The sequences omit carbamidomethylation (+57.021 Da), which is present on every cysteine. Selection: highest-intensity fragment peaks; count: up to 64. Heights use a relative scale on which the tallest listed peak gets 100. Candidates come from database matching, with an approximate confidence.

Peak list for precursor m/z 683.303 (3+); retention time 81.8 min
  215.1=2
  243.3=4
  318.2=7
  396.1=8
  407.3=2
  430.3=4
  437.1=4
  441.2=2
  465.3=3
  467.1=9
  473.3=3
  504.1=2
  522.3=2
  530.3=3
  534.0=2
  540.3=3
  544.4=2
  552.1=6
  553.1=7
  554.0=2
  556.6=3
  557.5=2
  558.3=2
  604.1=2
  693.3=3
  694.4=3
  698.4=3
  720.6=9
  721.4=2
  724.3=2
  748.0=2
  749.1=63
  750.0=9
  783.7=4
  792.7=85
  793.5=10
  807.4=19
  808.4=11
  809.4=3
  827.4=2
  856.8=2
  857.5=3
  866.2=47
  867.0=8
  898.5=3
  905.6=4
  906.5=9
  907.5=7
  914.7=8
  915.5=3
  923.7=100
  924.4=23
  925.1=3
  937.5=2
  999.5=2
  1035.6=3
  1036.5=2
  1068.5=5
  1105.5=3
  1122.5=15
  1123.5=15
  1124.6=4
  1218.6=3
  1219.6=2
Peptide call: AMDFSGDPDLTAEGHAQASK, probability 99%
Modified residues: none
Molecular formula: C85H130N24O33S
Share of listed intensity explained: 56%
Precursor neutral mass: 2046.887 Da
Order not shown by the fragments: A1-M2, P8-L10, G14-K20
Annotated peaks: 698.4 -> y7, 827.4 -> y8 +E, 898.5 -> y9 +A, 999.5 -> y10 +T, 720.6 -> y14 2+, 749.1 -> y15 2+ +G, 792.7 -> y16 2+ +S, 866.2 -> y17 2+ +F, 923.7 -> y18 2+ +D, 318.2 -> b3 +AMD, 465.3 -> b4 +F, 552.1 -> b5 +S, 724.3 -> b7 +GD

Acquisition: Conditions of this sample: organism: Bdellovibrio bacteriovorus; material: cells; extract: sucrose gradient top fraction (soluble cytosolic proteins); method: LTQ Orbitrap Velos, CID, 120 min stepped gradient. Protease for the digest: trypsin. Fragmentation mode: CID. Low-resolution MS/MS; allow 0.5 m/z on fragment masses.